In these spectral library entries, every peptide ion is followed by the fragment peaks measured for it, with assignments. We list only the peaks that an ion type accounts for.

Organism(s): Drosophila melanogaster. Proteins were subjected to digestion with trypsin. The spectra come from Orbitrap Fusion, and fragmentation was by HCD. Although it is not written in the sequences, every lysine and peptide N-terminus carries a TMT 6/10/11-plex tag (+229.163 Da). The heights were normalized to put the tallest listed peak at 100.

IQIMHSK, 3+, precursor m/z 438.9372
214.155 / 1 = internal QI-CO
225.098 / 3 = internal HS
230.170 / 34 = intact tag
241.112 / 1 = internal MH-CO
242.150 / 1 = internal QI
269.107 / 3 = internal MH
291.682 / 5 = y3-H2O²⁺
300.687 / 8 = y3²⁺
315.259 / 10 = a1
343.254 / 32 = b1
376.276 / 23 = y1
443.318 / 7 = a2
445.297 / 4 = y2-H2O
463.308 / 75 = y2
471.312 / 100 = b2
556.402 / 19 = a3
582.356 / 6 = y3-H2O
584.397 / 46 = b3
600.367 / 26 = y3
687.443 / 4 = a4
715.437 / 17 = b4
731.407 / 7 = y4
Confidence: very strong

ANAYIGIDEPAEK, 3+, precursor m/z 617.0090
136.076 / 19 = imm Y
141.102 / 11 = internal PA-CO
143.118 / 13 = internal IG-CO
169.097 / 10 = internal PA
171.113 / 10 = internal IG
201.087 / 2 = internal AE
201.124 / 2 = internal ID-CO
217.082 / 3 = internal DE-CO
229.118 / 5 = internal ID
230.170 / 31 = intact tag
245.077 / 13 = internal DE
273.213 / 3 = a1
286.140 / 10 = internal GID
298.140 / 3 = internal EPA
301.207 / 8 = b1
328.203 / 2 = y4-H2O²⁺
337.208 / 23 = y4²⁺
376.276 / 46 = y1
387.255 / 2 = a2
399.224 / 4 = internal IGID
415.251 / 17 = b2
458.293 / 16 = a3
486.288 / 65 = b3
487.308 / 7 = y2-H2O
505.319 / 46 = y2
558.346 / 4 = y3-H2O
576.356 / 54 = y3
621.357 / 21 = a4
649.352 / 100 = b4
655.399 / 2 = y4-H2O
673.409 / 85 = y4
734.441 / 7 = a5
762.436 / 31 = b5
784.442 / 7 = y5-H2O
802.454 / 7 = y5
819.458 / 58 = b6
904.548 / 2 = a7
917.480 / 10 = y6
932.542 / 4 = b7
1047.569 / 12 = b8
1048.572 / 13 = b8+i
1087.585 / 2 = y8
1088.589 / 2 = y8+i
1176.612 / 3 = b9
1177.615 / 5 = b9+i
Confidence: very strong

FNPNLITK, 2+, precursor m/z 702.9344
120.081 / 3 = imm F
212.103 / 12 = internal NP
230.170 / 100 = intact tag
325.187 / 11 = internal PNL
326.146 / 2 = internal NPN
349.243 / 22 = a1
376.275 / 36 = y1
377.238 / 40 = b1
438.271 / 3 = internal PNLI
439.230 / 5 = internal NPNL
463.286 / 18 = a2
477.323 / 45 = y2
491.281 / 57 = b2
588.334 / 6 = b3
590.407 / 25 = y3
693.928 / 2 = precursor-H2O²⁺
694.422 / 17 = precursor-NH3²⁺
787.467 / 13 = a5
800.508 / 3 = y5-NH3
815.461 / 25 = b5
817.535 / 8 = y5
896.577 / 2 = y6-H2O
900.551 / 3 = a6
914.587 / 49 = y6
928.545 / 16 = b6
1011.604 / 3 = y7-NH3
1028.631 / 15 = y7
1029.590 / 4 = b7
Confidence: very strong

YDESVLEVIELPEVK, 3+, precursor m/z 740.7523
185.165 / 4 = internal VL-CO
199.108 / 6 = internal PE-CO
201.123 / 3 = internal EV-CO
213.160 / 4 = internal VL
215.139 / 4 = internal LE-CO
227.102 / 10 = internal PE
229.118 / 4 = internal EV
230.170 / 24 = intact tag
243.134 / 20 = internal LE
340.186 / 3 = internal ELP
342.202 / 4 = internal VLE
351.223 / 11 = y4²⁺
376.275 / 39 = y1
393.233 / 4 = b1
475.344 / 31 = y2
508.260 / 6 = b2
586.376 / 2 = y3-H2O
604.386 / 15 = y3
637.303 / 6 = b3
701.439 / 100 = y4
706.324 / 7 = b4-H2O
724.335 / 22 = b4
795.409 / 6 = a5
805.393 / 7 = b5-H2O
814.523 / 9 = y5
823.403 / 64 = b5
936.487 / 26 = b6
943.566 / 7 = y6
1037.531 / 3 = a7
1056.649 / 3 = y7
1065.529 / 60 = b7
1164.597 / 19 = b8
1277.680 / 3 = b9
Confidence: very strong

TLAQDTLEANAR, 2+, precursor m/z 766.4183
158.093 / 15 = y1-NH3
175.119 / 45 = y1
186.087 / 8 = internal AN
215.139 / 5 = internal TL
229.130 / 13 = y2-NH3
230.170 / 77 = intact tag
243.134 / 6 = internal LE
246.156 / 13 = y2
303.223 / 31 = a1
315.130 / 7 = internal AQD
331.218 / 71 = b1
343.172 / 18 = y3-NH3
360.199 / 7 = y3
414.210 / 8 = y4-NH3
416.307 / 18 = a2
426.292 / 7 = b2-H2O
431.236 / 64 = y4
444.302 / 51 = b2
487.344 / 8 = a3
515.339 / 46 = b3
560.279 / 10 = y5
615.403 / 6 = a4
643.398 / 27 = b4
673.364 / 12 = y6
757.415 / 13 = precursor-H2O²⁺
757.910 / 13 = precursor-NH3²⁺
758.426 / 71 = b5
774.411 / 100 = y7
831.478 / 5 = a6
841.463 / 16 = b6-H2O
859.474 / 47 = b6
889.439 / 21 = y8
944.563 / 5 = a7
972.557 / 19 = b7
1000.470 / 6 = y9-NH3
1017.497 / 20 = y9
1088.534 / 40 = y10
1101.600 / 23 = b8
1172.638 / 7 = b9
1201.619 / 29 = y11
Confidence: very strong